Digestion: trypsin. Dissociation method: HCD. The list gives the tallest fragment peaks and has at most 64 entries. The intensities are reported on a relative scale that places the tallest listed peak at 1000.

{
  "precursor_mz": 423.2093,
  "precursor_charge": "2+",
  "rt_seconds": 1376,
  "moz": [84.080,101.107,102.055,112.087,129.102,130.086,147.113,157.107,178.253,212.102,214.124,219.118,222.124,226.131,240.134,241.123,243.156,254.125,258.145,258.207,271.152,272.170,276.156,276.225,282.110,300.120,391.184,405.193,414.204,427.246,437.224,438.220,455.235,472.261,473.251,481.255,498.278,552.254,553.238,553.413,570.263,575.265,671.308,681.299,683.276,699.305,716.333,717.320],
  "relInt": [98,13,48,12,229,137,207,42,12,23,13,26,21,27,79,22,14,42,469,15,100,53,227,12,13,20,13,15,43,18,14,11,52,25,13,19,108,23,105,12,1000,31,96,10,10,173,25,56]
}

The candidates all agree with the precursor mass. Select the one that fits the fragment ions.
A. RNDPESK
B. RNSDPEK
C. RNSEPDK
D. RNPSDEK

RNPSDEK, choice D.

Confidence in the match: high
Marked peaks:
147.11: y1
276.16: y2
391.18: y3
575.27: y5
271.15: b2
455.24: b4
570.26: b5
699.31: b6
129.10: y1-H2O
130.09: y1-NH3
258.15: y2-H2O
254.13: b2-NH3
437.22: b4-H2O
219.12: b4-H2O 2+
552.25: b5-H2O
553.24: b5-NH3
681.30: b6-H2O
243.16: a2
671.31: a6
414.20: prec-H2O 2+
212.10: internal NP
282.11: internal PSD-H2O
300.12: internal PSD
84.08: imm K-NH3
101.11: imm K
102.06: imm E
112.09: imm R-NH3